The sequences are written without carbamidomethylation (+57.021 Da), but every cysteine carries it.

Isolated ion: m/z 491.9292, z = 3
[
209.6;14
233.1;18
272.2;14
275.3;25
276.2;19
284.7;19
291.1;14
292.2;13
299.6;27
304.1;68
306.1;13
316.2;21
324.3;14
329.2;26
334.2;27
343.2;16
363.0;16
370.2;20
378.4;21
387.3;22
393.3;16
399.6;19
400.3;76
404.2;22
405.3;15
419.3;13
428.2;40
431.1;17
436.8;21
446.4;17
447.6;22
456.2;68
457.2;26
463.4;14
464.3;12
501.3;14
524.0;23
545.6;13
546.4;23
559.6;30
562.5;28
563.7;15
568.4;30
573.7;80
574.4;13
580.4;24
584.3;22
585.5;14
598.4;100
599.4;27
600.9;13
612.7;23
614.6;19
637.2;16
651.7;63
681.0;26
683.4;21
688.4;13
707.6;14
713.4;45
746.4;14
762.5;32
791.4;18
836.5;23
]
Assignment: [Formyl]-GDKVWVYPPEKK
How sure: medium
Not ruled out: GDK[Formyl]VWVYPPEKK, very low
Protein: Hemopexin (HPX, P02790)
Position in protein: 113-124
Species: Homo sapiens
Measured neutral mass: 1472.766 Da
Fragment assignments (best match):
[
209.6;14 none
233.1;18 none
272.2;14 none
275.3;25 y2
276.2;19 none
284.7;19 none
291.1;14 none
292.2;13 none
299.6;27 none
304.1;68 none
306.1;13 none
316.2;21 none
324.3;14 none
329.2;26 b3
334.2;27 none
343.2;16 none
363.0;16 none
370.2;20 none
378.4;21 none
387.3;22 y3-NH3
393.3;16 none
399.6;19 none
400.3;76 a4
404.2;22 none
405.3;15 none
419.3;13 none
428.2;40 b4
431.1;17 y7(2+)
436.8;21 none
446.4;17 none
447.6;22 none
456.2;68 none
457.2;26 none
463.4;14 none
464.3;12 none
501.3;14 y4
524.0;23 y8(2+)
545.6;13 none
546.4;23 none
559.6;30 none
562.5;28 none
563.7;15 none
568.4;30 none
573.7;80 y9(2+)
574.4;13 none
580.4;24 y5-H2O
584.3;22 none
585.5;14 none
598.4;100 y5
599.4;27 y5 13C
600.9;13 none
612.7;23 none
614.6;19 none
637.2;16 none
651.7;63 none
681.0;26 none
683.4;21 none
688.4;13 none
707.6;14 none
713.4;45 b6
746.4;14 none
762.5;32 none
791.4;18 none
836.5;23 none
]

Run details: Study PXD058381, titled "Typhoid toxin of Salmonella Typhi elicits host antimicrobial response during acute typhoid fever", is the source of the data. This one is from Homo sapiens. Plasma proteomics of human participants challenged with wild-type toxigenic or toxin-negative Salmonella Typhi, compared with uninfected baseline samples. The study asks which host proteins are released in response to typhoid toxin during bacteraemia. Plasma immunodepleted of 14 abundant proteins (MARS-14), acetone precipitated, S-Trap trypsin digestion; nanoLC (125 min gradient, C18) on Orbitrap Elite, label-free quantification with MaxQuant. Sample conditions: material: blood plasma, immunodepleted of 14 abundant proteins. Digestion enzyme: trypsin. Recorded with CID fragmentation (instrument: LTQ Orbitrap Elite). Fragment m/z values are accurate only to about 0.5.